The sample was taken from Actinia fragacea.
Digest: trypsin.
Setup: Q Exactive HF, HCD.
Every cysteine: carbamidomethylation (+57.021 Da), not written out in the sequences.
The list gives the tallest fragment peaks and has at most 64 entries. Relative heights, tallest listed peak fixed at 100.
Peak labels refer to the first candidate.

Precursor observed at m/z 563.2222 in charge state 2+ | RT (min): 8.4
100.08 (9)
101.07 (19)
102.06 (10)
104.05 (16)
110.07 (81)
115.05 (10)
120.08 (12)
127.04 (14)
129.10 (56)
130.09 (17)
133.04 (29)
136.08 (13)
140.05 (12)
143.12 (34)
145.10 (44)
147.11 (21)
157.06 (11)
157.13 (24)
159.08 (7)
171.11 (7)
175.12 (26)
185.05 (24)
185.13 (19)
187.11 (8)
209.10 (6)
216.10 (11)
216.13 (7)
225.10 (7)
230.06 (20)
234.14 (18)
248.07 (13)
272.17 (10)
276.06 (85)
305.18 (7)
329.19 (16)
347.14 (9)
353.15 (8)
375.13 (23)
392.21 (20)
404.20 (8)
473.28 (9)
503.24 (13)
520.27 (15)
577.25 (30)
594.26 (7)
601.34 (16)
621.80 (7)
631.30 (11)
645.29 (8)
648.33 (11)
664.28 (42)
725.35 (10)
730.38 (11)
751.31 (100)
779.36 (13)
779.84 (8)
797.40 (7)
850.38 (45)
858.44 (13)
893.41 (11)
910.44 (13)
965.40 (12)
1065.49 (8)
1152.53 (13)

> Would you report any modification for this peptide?
Nope.

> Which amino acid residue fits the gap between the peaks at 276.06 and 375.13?
Observed difference: 99.07. Matching residue: valine (V). Residue mass: 99.07.

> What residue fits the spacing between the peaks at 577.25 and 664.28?
Spacing 87.03 -> serine (S), residue mass 87.03.

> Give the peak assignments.
a1 133.04 | y1 175.12 | internal-SGA 216.10 | a2 248.07 | b2 276.06 | a3 347.14 | b3 375.13 | y5 577.25 | y6 664.28 | y7 751.31 | y8 850.38 | y9 965.40

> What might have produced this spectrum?
* CDVSSGACNR (99%)

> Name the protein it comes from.
Progranulin-like (LOC116298313, A0A6P8IC93, Actinia tenebrosa), residues 170 to 179.

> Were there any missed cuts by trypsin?
Count: 0.

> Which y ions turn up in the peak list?
y1, y5, y6, y7, y8 and y9.